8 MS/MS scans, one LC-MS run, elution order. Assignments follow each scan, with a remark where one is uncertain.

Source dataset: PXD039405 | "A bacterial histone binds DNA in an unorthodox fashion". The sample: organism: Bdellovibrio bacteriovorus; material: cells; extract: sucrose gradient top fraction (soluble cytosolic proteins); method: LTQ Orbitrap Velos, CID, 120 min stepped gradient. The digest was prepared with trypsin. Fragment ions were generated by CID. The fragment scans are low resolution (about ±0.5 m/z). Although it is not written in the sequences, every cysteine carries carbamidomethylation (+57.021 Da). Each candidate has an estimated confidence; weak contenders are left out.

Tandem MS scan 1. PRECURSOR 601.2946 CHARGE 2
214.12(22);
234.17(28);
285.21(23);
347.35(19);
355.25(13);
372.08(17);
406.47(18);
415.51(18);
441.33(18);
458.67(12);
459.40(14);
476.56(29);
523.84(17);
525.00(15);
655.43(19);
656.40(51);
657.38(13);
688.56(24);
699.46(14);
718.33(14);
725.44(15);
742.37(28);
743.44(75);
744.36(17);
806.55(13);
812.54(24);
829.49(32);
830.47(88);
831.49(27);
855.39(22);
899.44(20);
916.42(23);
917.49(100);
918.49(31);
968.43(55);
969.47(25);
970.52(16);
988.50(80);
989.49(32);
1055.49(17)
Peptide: VNASSSGN[Deamidated]HISK
Posterior probability: 0.95
Fragment annotation:
214.12(22) = b2;
234.17(28) = y2;
285.21(23) = b3;
347.35(19) = y3;
355.25(13) = b4-NH3;
372.08(17) = n/a;
406.47(18) = n/a;
415.51(18) = n/a;
441.33(18) = b5-H2O;
458.67(12) = n/a;
459.40(14) = b5 or y9(2+);
476.56(29) = n/a;
523.84(17) = n/a;
525.00(15) = n/a;
655.43(19) = n/a;
656.40(51) = y6;
657.38(13) = y6 isotope;
688.56(24) = n/a;
699.46(14) = n/a;
718.33(14) = b8;
725.44(15) = y7-H2O;
742.37(28) = n/a;
743.44(75) = y7;
744.36(17) = y7 isotope;
806.55(13) = n/a;
812.54(24) = n/a;
829.49(32) = n/a;
830.47(88) = y8;
831.49(27) = y8 isotope;
855.39(22) = b9;
899.44(20) = y9-H2O;
916.42(23) = n/a;
917.49(100) = y9;
918.49(31) = y9 isotope;
968.43(55) = b10;
969.47(25) = b10 isotope;
970.52(16) = n/a;
988.50(80) = y10;
989.49(32) = y10 isotope;
1055.49(17) = b11

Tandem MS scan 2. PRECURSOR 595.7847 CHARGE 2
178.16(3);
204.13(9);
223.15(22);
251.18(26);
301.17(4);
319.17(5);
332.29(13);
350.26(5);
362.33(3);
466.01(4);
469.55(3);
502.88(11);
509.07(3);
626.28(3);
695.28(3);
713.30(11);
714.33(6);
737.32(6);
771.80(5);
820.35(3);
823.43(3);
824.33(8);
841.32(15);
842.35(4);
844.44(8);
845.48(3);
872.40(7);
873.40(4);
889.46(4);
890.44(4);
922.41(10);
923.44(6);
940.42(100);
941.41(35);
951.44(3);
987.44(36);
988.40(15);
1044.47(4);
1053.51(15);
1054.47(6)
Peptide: HIVQSCFN[Deamidated]GK
Posterior probability: 0.99
Fragment annotation:
178.16(3) = n/a;
204.13(9) = y2;
223.15(22) = a2;
251.18(26) = b2;
301.17(4) = y3-H2O;
319.17(5) = y3;
332.29(13) = b3-H2O;
350.26(5) = b3;
362.33(3) = n/a;
466.01(4) = n/a;
469.55(3) = n/a;
502.88(11) = n/a;
509.07(3) = n/a;
626.28(3) = y5;
695.28(3) = y6-H2O;
713.30(11) = y6;
714.33(6) = y6 isotope;
737.32(6) = n/a;
771.80(5) = n/a;
820.35(3) = n/a;
823.43(3) = y7-H2O;
824.33(8) = y7-NH3;
841.32(15) = y7;
842.35(4) = y7 isotope;
844.44(8) = a7;
845.48(3) = n/a;
872.40(7) = b7;
873.40(4) = b7 isotope;
889.46(4) = n/a;
890.44(4) = n/a;
922.41(10) = y8-H2O;
923.44(6) = n/a;
940.42(100) = y8;
941.41(35) = y8 isotope;
951.44(3) = n/a;
987.44(36) = b8;
988.40(15) = b8 isotope;
1044.47(4) = b9;
1053.51(15) = y9;
1054.47(6) = y9 isotope

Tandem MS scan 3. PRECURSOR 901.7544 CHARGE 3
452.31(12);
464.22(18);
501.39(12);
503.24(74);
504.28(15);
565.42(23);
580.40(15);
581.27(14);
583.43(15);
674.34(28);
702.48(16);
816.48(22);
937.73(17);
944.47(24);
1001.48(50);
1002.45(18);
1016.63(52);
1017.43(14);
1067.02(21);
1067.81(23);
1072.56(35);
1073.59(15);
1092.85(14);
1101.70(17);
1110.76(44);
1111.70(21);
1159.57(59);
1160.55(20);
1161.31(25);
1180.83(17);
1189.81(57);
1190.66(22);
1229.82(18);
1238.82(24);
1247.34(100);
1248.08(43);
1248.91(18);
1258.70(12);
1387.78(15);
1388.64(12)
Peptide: AHDGTSTGTTNSAIEVSAGQNHTTSTR selected as M+2
Posterior probability: 0.98
Fragment annotation:
452.31(12) = n/a;
464.22(18) = y4 or b5-H2O;
501.39(12) = y9(2+) or y14(3+);
503.24(74) = n/a;
504.28(15) = n/a;
565.42(23) = y5;
580.40(15) = y11(2+);
581.27(14) = n/a;
583.43(15) = n/a;
674.34(28) = n/a;
702.48(16) = y6;
816.48(22) = y7;
937.73(17) = y18(2+);
944.47(24) = y8;
1001.48(50) = y9;
1002.45(18) = y9 isotope;
1016.63(52) = y20(2+);
1017.43(14) = n/a;
1067.02(21) = y21(2+);
1067.81(23) = n/a;
1072.56(35) = y10;
1073.59(15) = y10 isotope;
1092.85(14) = n/a;
1101.70(17) = y22-H2O(2+);
1110.76(44) = y22(2+);
1111.70(21) = n/a;
1159.57(59) = y11;
1160.55(20) = y11 isotope;
1161.31(25) = y23(2+) or b24-H2O(2+);
1180.83(17) = y24-H2O(2+);
1189.81(57) = y24(2+);
1190.66(22) = n/a;
1229.82(18) = n/a;
1238.82(24) = n/a;
1247.34(100) = y25(2+);
1248.08(43) = n/a;
1248.91(18) = n/a;
1258.70(12) = y12;
1387.78(15) = y13;
1388.64(12) = y13 isotope

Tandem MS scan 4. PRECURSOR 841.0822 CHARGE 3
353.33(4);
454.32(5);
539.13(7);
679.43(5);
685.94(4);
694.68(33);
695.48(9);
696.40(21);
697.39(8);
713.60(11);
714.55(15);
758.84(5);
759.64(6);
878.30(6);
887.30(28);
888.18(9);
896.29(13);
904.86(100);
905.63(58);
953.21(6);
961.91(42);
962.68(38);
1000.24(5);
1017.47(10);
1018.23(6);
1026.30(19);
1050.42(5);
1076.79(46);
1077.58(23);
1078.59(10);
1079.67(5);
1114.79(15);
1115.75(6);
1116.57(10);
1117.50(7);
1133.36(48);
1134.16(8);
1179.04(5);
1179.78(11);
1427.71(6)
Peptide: QQITQNPQRPVN[Deamidated]EQQPQTEEK
Posterior probability: 0.45
Runners-up: QQITQN[Deamidated]PQRPVNEQQPQTEEK (0.10); QQITQNPQRPVNEQ[Deamidated]QPQTEEK (0.10); QQITQNPQRPVNEQQ[Deamidated]PQTEEK (0.10); something unlisted (0.25)
Fragment annotation, taking the likeliest candidate:
353.33(4) = b3-NH3;
454.32(5) = b4-NH3;
539.13(7) = n/a;
679.43(5) = n/a;
685.94(4) = n/a;
694.68(33) = b12-H2O(2+);
695.48(9) = n/a;
696.40(21) = b6-NH3;
697.39(8) = b6-NH3 isotope;
713.60(11) = n/a;
714.55(15) = y12(2+);
758.84(5) = b13-H2O(2+);
759.64(6) = n/a;
878.30(6) = n/a;
887.30(28) = b15-H2O(2+) or b15-NH3(2+);
888.18(9) = n/a;
896.29(13) = n/a;
904.86(100) = y15(2+);
905.63(58) = n/a;
953.21(6) = n/a;
961.91(42) = y16(2+);
962.68(38) = n/a;
1000.24(5) = n/a;
1017.47(10) = y17-NH3(2+) or y17-H2O(2+);
1018.23(6) = n/a;
1026.30(19) = y17(2+);
1050.42(5) = n/a;
1076.79(46) = y18(2+);
1077.58(23) = n/a;
1078.59(10) = n/a;
1079.67(5) = n/a;
1114.79(15) = b19-H2O(2+);
1115.75(6) = n/a;
1116.57(10) = y9;
1117.50(7) = y9 isotope;
1133.36(48) = y19(2+);
1134.16(8) = n/a;
1179.04(5) = b20-H2O(2+);
1179.78(11) = n/a;
1427.71(6) = y12

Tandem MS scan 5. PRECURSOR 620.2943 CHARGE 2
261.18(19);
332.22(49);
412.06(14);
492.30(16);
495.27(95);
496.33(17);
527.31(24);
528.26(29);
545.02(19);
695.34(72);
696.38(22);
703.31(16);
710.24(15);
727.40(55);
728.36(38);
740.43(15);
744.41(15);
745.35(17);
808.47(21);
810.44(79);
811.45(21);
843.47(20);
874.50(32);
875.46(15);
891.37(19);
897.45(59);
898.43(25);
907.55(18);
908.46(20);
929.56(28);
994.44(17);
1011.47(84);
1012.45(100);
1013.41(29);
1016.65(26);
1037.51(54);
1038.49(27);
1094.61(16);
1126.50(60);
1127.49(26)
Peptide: IN[Deamidated]NSDSLYANK
Posterior probability: 0.65
Runners-up: INN[Deamidated]SDSLYANK (0.35)
Fragment annotation, taking the likeliest candidate:
261.18(19) = y2;
332.22(49) = y3;
412.06(14) = n/a;
492.30(16) = n/a;
495.27(95) = y4;
496.33(17) = y4 isotope;
527.31(24) = b5-H2O;
528.26(29) = b5-NH3;
545.02(19) = n/a;
695.34(72) = y6;
696.38(22) = y6 isotope;
703.31(16) = n/a;
710.24(15) = n/a;
727.40(55) = b7-H2O;
728.36(38) = n/a;
740.43(15) = n/a;
744.41(15) = n/a;
745.35(17) = b7;
808.47(21) = n/a;
810.44(79) = y7;
811.45(21) = y7 isotope;
843.47(20) = n/a;
874.50(32) = n/a;
875.46(15) = n/a;
891.37(19) = b8-NH3;
897.45(59) = y8;
898.43(25) = y8 isotope;
907.55(18) = n/a;
908.46(20) = b8;
929.56(28) = n/a;
994.44(17) = y9-NH3;
1011.47(84) = y9;
1012.45(100) = n/a;
1013.41(29) = n/a;
1016.65(26) = n/a;
1037.51(54) = n/a;
1038.49(27) = n/a;
1094.61(16) = n/a;
1126.50(60) = y10;
1127.49(26) = y10 isotope

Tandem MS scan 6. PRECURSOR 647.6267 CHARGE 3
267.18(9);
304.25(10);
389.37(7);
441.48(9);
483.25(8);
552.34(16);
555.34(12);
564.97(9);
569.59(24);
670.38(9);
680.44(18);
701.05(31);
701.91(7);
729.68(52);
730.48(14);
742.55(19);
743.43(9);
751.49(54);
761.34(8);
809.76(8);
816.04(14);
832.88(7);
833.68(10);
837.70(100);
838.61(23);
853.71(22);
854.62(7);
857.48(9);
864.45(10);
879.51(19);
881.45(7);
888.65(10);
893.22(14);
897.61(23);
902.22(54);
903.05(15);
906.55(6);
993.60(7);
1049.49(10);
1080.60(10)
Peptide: HESELRYPGESDTYEK selected as M+1
Posterior probability: 0.99
Fragment annotation:
267.18(9) = b2;
304.25(10) = n/a;
389.37(7) = n/a;
441.48(9) = n/a;
483.25(8) = b4;
552.34(16) = n/a;
555.34(12) = n/a;
564.97(9) = n/a;
569.59(24) = n/a;
670.38(9) = n/a;
680.44(18) = n/a;
701.05(31) = b12(2+);
701.91(7) = n/a;
729.68(52) = y12(2+);
730.48(14) = n/a;
742.55(19) = b13-H2O(2+) or y6;
743.43(9) = n/a;
751.49(54) = b13(2+);
761.34(8) = n/a;
809.76(8) = n/a;
816.04(14) = n/a;
832.88(7) = b14(2+);
833.68(10) = n/a;
837.70(100) = y14(2+);
838.61(23) = n/a;
853.71(22) = n/a;
854.62(7) = n/a;
857.48(9) = n/a;
864.45(10) = n/a;
879.51(19) = n/a;
881.45(7) = n/a;
888.65(10) = b15-H2O(2+);
893.22(14) = n/a;
897.61(23) = b15(2+);
902.22(54) = y15(2+);
903.05(15) = n/a;
906.55(6) = n/a;
993.60(7) = n/a;
1049.49(10) = n/a;
1080.60(10) = n/a

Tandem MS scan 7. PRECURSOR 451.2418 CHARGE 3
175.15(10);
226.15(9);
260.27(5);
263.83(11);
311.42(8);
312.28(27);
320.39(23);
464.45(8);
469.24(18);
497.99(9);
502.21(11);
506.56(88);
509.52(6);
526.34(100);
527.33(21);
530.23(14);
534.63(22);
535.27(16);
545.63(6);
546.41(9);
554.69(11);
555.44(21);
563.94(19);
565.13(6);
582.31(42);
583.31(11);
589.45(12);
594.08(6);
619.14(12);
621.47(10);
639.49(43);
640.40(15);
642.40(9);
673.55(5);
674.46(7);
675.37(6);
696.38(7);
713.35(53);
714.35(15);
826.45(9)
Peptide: PQQDLMLTIHR
Posterior probability: 0.99
Fragment annotation:
175.15(10) = y1;
226.15(9) = b2;
260.27(5) = n/a;
263.83(11) = y4(2+);
311.42(8) = y5-H2O(2+);
312.28(27) = y2;
320.39(23) = y5(2+);
464.45(8) = b8(2+);
469.24(18) = b4;
497.99(9) = n/a;
502.21(11) = n/a;
506.56(88) = n/a;
509.52(6) = n/a;
526.34(100) = y4;
527.33(21) = y4 isotope;
530.23(14) = n/a;
534.63(22) = n/a;
535.27(16) = n/a;
545.63(6) = n/a;
546.41(9) = n/a;
554.69(11) = n/a;
555.44(21) = n/a;
563.94(19) = y9(2+);
565.13(6) = n/a;
582.31(42) = b5;
583.31(11) = b5 isotope;
589.45(12) = b10(2+);
594.08(6) = n/a;
619.14(12) = n/a;
621.47(10) = n/a;
639.49(43) = y5;
640.40(15) = y5 isotope;
642.40(9) = n/a;
673.55(5) = n/a;
674.46(7) = n/a;
675.37(6) = n/a;
696.38(7) = b6-NH3;
713.35(53) = b6;
714.35(15) = b6 isotope;
826.45(9) = b7

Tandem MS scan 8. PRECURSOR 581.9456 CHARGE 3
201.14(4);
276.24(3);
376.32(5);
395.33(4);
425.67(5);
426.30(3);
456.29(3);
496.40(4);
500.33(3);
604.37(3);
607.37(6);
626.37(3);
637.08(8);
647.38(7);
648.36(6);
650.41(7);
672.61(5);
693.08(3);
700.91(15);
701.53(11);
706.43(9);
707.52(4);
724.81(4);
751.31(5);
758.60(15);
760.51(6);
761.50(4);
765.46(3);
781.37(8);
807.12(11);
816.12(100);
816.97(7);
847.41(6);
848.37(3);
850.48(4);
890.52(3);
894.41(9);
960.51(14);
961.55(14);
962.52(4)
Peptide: IN[Deamidated]DGAAAHVLMSESEAK
Posterior probability: 0.95
Fragment annotation:
201.14(4) = n/a;
276.24(3) = n/a;
376.32(5) = b8(2+);
395.33(4) = n/a;
425.67(5) = b9(2+);
426.30(3) = n/a;
456.29(3) = n/a;
496.40(4) = n/a;
500.33(3) = n/a;
604.37(3) = n/a;
607.37(6) = n/a;
626.37(3) = n/a;
637.08(8) = y12(2+);
647.38(7) = n/a;
648.36(6) = n/a;
650.41(7) = y6;
672.61(5) = y13(2+);
693.08(3) = n/a;
700.91(15) = y14(2+);
701.53(11) = n/a;
706.43(9) = n/a;
707.52(4) = n/a;
724.81(4) = n/a;
751.31(5) = b8;
758.60(15) = y15(2+);
760.51(6) = n/a;
761.50(4) = n/a;
765.46(3) = n/a;
781.37(8) = y7;
807.12(11) = y16-H2O(2+);
816.12(100) = y16(2+);
816.97(7) = n/a;
847.41(6) = n/a;
848.37(3) = n/a;
850.48(4) = b9;
890.52(3) = n/a;
894.41(9) = y8;
960.51(14) = n/a;
961.55(14) = n/a;
962.52(4) = n/a